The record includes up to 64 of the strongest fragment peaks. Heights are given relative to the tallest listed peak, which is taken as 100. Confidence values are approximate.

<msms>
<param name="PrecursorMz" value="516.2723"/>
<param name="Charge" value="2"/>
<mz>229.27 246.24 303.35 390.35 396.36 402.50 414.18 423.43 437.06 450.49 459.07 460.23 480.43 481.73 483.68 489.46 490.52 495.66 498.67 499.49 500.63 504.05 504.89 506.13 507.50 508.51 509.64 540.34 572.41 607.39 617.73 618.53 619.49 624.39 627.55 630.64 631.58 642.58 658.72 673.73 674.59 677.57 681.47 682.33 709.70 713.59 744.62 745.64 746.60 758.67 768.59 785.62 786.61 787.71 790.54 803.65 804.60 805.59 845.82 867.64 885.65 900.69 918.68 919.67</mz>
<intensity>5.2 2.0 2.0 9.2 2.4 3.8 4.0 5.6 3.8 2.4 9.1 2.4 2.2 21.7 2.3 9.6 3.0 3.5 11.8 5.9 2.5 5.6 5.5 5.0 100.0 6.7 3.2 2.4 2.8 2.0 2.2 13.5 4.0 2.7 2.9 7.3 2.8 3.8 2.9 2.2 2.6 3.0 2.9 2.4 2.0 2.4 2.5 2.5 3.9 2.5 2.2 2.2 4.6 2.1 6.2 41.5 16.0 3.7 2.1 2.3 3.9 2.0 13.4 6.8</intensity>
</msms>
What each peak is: y4 390.35; y5 489.46; y6 618.53; y7 746.60; y8 803.65; y9 918.68; b2 229.27; b6 642.58; b9 885.65; y8-H2O 785.62; y9-H2O 900.69; b4-H2O 396.36; b6-H2O 624.39; b7-H2O 681.47; b8-H2O 768.59; b9-H2O 867.64; parent-H2O²⁺ 507.50; y5 isotope 490.52; y6 isotope 619.49; y8 isotope 804.60; y9 isotope 919.67
Suggested sequence: IDGQEVGSVK
How sure: confident
Elemental formula: C43H74N12O17
Calculated monoisotopic mass: 1030.5295 Da
Share of listed intensity explained: 59%
Protein: Chalcone isomerase domain-containing protein (SELMODRAFT_428339, D8T2I6)
Species: Selaginella moellendorffii
Order not shown by the fragments: G7-V9

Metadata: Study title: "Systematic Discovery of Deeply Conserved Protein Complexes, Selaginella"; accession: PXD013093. Derived from Selaginella moellendorffii. The sample: run type: fraction series; material: green tissue; extract: native protein extract, size exclusion chromatography; fraction: SEC fraction 23. Protease for the digest: trypsin. The mass spectrometer was Orbitrap Fusion Lumos. The fragment scans are low resolution (about ±0.5 m/z).